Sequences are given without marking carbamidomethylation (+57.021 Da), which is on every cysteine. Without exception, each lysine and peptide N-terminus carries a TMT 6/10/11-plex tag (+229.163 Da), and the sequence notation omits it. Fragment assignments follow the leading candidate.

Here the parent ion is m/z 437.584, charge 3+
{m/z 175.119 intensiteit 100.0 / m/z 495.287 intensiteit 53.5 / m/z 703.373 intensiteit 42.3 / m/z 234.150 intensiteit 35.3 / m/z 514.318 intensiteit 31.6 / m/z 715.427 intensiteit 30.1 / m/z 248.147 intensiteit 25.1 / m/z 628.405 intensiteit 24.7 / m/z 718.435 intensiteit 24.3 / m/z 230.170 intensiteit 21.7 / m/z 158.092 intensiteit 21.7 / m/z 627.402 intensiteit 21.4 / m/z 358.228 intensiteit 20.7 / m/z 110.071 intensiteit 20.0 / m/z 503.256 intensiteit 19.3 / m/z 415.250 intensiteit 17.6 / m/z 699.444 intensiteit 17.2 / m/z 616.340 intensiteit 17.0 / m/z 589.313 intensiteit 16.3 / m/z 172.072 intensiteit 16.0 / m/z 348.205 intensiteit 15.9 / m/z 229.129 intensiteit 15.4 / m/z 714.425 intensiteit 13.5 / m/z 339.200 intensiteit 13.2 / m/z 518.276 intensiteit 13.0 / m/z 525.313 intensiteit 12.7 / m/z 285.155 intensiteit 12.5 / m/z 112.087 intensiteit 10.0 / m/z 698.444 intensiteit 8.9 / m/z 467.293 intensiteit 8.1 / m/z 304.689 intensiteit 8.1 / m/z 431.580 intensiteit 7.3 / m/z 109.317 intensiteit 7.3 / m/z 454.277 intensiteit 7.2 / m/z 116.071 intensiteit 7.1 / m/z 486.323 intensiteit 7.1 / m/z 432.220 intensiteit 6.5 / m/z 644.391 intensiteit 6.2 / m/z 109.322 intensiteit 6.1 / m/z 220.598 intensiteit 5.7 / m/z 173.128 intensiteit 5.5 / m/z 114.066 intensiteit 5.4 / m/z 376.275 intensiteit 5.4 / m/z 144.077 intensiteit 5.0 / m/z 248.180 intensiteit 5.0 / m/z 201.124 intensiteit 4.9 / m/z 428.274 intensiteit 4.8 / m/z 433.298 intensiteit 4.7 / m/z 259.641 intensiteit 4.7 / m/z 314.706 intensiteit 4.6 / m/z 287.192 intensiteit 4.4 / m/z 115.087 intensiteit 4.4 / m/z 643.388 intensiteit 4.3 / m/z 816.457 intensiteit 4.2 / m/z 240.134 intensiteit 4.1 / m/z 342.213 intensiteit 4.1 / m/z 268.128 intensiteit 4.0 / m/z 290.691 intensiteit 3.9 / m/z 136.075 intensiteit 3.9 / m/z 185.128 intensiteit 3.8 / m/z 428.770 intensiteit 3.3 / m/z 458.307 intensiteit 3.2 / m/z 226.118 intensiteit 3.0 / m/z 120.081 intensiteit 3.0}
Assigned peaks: 110.071 (imm H) | 112.087 (imm R-NH3) | 158.092 (y1-NH3) | 173.128 (internal LS-CO) | 175.119 (y1) | 185.128 (internal LA) | 201.124 (internal LS) | 230.170 (tag ion) | 248.147 (b2^2) | 304.689 (b3^2) | 339.200 (b4-H2O^2) | 348.205 (b4^2) | 358.228 (b1) | 431.580 (p-H2O^3) | 432.220 (y3) | 467.293 (a2) | 495.287 (b2) | 503.256 (y4) | 616.340 (y5) | 703.373 (y6) | 816.457 (y7)
Potential peptides:
- QHLSLAQER, firm
Modified residues: only the fixed ones; Molecular formula: C53[13C]4H96N17[15N]O17; Share of listed intensity explained: 49%; From protein: Sigma-54-dependent Fis family transcriptional regulator (DQK91_20225, A0A6P1ZF02); Position in protein: 147-155; Observed mass: 1309.730 Da; Order taken from the database: Q7-E8

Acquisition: The sample was prepared from Oceanidesulfovibrio marinus. Experimental condition: run type: fraction series; strain: CS1; material: cells. Digestion was done with trypsin. Fragmentation was carried out by HCD, with Q Exactive Plus as the instrument.